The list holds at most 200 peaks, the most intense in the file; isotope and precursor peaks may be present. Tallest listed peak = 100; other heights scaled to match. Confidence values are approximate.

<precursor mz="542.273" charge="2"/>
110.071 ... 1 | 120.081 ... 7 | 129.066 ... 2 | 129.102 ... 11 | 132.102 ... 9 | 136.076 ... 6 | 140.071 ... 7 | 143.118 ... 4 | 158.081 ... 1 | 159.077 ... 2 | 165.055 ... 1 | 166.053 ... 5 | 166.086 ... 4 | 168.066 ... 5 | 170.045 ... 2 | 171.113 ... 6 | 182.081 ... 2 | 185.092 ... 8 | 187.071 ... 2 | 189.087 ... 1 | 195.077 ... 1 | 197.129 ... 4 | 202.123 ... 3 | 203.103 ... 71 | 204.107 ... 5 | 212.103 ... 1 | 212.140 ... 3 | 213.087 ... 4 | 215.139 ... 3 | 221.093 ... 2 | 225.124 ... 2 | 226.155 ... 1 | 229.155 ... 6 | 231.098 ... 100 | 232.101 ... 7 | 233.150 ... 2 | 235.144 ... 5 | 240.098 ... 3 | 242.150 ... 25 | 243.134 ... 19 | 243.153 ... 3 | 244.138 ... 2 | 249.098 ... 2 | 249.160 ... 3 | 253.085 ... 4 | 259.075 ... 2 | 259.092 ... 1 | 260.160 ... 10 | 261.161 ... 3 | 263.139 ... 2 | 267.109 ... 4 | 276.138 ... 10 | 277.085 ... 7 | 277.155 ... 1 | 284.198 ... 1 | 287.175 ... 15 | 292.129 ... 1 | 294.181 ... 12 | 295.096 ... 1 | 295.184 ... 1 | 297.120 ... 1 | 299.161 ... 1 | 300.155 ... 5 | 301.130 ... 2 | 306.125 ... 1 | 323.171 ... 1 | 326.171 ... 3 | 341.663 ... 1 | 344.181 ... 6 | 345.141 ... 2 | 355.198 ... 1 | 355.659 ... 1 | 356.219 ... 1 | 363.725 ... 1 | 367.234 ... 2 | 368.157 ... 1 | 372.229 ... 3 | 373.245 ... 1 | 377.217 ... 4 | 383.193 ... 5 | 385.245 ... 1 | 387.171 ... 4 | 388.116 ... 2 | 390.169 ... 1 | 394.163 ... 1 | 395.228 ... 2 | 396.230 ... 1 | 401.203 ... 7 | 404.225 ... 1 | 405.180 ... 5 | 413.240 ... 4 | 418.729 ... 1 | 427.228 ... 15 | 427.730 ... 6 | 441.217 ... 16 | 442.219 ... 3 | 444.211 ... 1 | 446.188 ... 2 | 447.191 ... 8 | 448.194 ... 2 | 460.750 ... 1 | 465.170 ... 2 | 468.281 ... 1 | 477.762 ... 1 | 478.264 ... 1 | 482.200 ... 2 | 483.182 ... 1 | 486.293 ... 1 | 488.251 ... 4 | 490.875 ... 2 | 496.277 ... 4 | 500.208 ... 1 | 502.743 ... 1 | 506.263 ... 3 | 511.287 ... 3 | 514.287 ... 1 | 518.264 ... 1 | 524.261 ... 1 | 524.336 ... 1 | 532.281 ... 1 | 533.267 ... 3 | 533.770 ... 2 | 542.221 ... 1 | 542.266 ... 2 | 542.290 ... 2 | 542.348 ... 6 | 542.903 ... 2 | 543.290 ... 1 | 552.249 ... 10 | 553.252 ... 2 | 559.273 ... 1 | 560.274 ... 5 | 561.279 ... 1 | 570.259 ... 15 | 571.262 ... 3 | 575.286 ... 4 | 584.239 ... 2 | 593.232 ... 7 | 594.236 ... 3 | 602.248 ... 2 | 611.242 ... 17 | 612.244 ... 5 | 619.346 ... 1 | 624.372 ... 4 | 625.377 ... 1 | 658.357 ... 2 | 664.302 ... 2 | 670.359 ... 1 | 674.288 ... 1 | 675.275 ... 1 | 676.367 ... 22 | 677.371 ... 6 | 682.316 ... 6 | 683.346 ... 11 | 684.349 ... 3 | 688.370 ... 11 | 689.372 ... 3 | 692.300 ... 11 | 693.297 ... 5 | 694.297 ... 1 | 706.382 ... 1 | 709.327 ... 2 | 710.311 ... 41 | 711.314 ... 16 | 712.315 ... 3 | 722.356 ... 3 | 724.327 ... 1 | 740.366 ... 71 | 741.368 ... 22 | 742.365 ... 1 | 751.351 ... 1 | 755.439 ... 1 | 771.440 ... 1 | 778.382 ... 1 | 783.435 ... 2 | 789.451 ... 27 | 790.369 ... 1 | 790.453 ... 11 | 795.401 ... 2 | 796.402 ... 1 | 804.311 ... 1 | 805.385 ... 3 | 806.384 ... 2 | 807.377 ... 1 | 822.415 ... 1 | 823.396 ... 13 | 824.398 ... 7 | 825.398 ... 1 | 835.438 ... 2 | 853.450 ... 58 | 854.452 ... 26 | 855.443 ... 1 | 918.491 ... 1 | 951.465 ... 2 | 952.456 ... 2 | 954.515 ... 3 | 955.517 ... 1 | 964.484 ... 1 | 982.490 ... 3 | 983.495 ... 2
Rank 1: TEIGIEM[Oxidation]KF
Est. probability: 99%
PTMs: oxidation on M7
Matched intensity: 60%
Bond coverage: 8 of 8
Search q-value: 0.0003
Labelled peaks:
m/z 120.08: F immonium
m/z 143.12: IG-CO internal
m/z 166.09: y1
m/z 171.11: IG internal
m/z 203.10: a2
m/z 204.11: a2 iso1
m/z 213.09: b2-H2O
m/z 215.14: EI-CO internal
m/z 225.12: EI-H2O internal
m/z 231.10: b2
m/z 232.10: b2 iso1
m/z 243.13: EI internal
m/z 244.14: EI internal iso1
m/z 259.08: EM[Oxidation]-H2O internal
m/z 276.14: M[Oxidation]K internal
m/z 277.09: EM[Oxidation] internal
m/z 277.16: y2-NH3
m/z 284.20: IGI internal
m/z 294.18: y2
m/z 295.18: y2 iso1
m/z 300.16: EIG internal
m/z 326.17: b3-H2O
m/z 344.18: b3
m/z 377.22: y3-CH4SO
m/z 383.19: b4-H2O
m/z 387.17: EM[Oxidation]K-H2O internal
m/z 390.17: IEM[Oxidation] internal
m/z 395.23: y7-CH4SO^2
m/z 401.20: b4
m/z 405.18: EM[Oxidation]K internal
m/z 413.24: EIGI internal
m/z 427.23: y7^2
m/z 427.73: y7^2 iso1
m/z 441.22: y3
m/z 442.22: y3 iso1
m/z 447.19: GIEM[Oxidation] internal
m/z 448.19: GIEM[Oxidation] internal iso1
m/z 486.29: a5
m/z 496.28: b5-H2O
m/z 506.26: y4-CH4SO
m/z 514.29: b5
m/z 518.26: IEM[Oxidation]K internal
m/z 533.27: precursor-H2O^2
m/z 533.77: precursor-H2O^2 iso1
m/z 552.25: y4-H2O
m/z 553.25: y4-H2O iso1
m/z 570.26: y4
m/z 571.26: y4 iso1
m/z 619.35: y5-CH4SO
m/z 676.37: y6-CH4SO
m/z 677.37: y6-CH4SO iso1
m/z 683.35: y5
m/z 684.35: y5 iso1
m/z 722.36: y6-H2O
m/z 740.37: y6
m/z 741.37: y6 iso1
m/z 742.37: y6 iso2
m/z 789.45: y7-CH4SO
m/z 790.37: b7
m/z 790.45: y7-CH4SO iso1
m/z 835.44: y7-H2O
m/z 853.45: y7
m/z 854.45: y7 iso1
m/z 918.49: y8-CH4SO
m/z 964.48: y8-H2O
m/z 982.49: y8
m/z 983.50: y8 iso1

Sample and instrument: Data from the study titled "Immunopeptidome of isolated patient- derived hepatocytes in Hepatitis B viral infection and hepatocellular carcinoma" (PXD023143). The biological source of the sample is Homo sapiens. Conditions of this sample: extract: HLA-I bound peptides (immunoprecipitation). The analysis was done without digesting the sample with a protease. MS2 spectra: HCD, acquired on Orbitrap Fusion Lumos.